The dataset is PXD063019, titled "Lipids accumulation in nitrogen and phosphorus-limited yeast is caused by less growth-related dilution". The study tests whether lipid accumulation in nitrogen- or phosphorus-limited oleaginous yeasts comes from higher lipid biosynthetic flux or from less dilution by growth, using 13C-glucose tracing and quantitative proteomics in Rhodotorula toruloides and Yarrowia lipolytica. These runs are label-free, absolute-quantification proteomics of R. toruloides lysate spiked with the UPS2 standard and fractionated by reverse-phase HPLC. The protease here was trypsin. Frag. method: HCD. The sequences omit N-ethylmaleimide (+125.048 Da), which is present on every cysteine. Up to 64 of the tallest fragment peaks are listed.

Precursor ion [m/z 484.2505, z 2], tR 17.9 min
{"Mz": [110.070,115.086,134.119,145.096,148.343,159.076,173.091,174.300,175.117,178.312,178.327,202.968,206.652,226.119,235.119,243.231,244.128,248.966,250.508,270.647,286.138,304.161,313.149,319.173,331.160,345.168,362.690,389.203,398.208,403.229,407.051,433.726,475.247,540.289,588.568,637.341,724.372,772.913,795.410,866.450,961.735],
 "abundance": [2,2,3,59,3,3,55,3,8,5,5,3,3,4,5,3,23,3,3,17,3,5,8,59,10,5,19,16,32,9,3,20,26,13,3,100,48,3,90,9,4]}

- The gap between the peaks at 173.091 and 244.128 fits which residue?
  Between the peaks lies a gap of 71.037, matching alanine (A), for which the residue mass is 71.037.

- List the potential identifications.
  1. TAASPHVER: secure, 99%

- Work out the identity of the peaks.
  y5 637.34; y7 795.41; a2 145.10; y5++ 319.17; b2 173.09; y6 724.37; y7++ 398.21; precursor-H2O++ 475.25; b3 244.13; y8++ 433.73; y6++ 362.69; y4++ 270.65; y7-H2O++ 389.20; y4 540.29; b4 331.16; y3 403.23; y8 866.45; b4-H2O 313.15; y1 175.12; int PH 235.12; y2 304.16; b3-H2O 226.12; int AS 159.08; immonium H 110.07

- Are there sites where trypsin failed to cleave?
  No.

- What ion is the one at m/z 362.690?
  The signal at m/z 362.690 corresponds to y6++, namely the last 6 residues (SPHVER), charge 2+.

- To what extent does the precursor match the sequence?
  m/z calculated: 484.2514. Resulting error: -1.9 ppm.

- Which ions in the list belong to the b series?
  b2, b3 and b4.